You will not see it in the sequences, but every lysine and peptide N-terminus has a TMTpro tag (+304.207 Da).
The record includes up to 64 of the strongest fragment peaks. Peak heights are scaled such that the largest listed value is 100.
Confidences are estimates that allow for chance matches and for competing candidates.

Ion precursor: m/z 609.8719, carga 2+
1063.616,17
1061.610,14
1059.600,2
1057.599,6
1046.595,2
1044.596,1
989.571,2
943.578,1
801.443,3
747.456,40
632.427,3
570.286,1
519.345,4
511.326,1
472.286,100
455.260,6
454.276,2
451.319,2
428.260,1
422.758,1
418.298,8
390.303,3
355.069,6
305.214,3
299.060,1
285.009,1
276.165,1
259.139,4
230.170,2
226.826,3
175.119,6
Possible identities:
1. ITIDPVTR (0.99)
Formula: C48[13C]7H96N12[15N]2O16
Calculated monoisotopic mass: 1217.7304 Da
Mass error: -1.0 ppm
Intensity explained: 75%
Backbone bonds with an ion: 6 of 7
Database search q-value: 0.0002
Measured neutral mass: 1217.729 Da
Fragment annotation: {"y1": 175.119, "y2": 276.165, "y4": 472.286, "y7": 801.443, "b1": 418.298, "b2": 519.345, "b3": 632.427, "b4": 747.456, "b6": 943.578, "y2-NH3": 259.139, "y4-H2O": 454.276, "y4-NH3": 455.260, "y5-NH3": 570.286, "a1": 390.303, "intact tag": 305.214}

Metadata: Peptides were produced with trypsin as the protease. Instrument used: Orbitrap Fusion Lumos.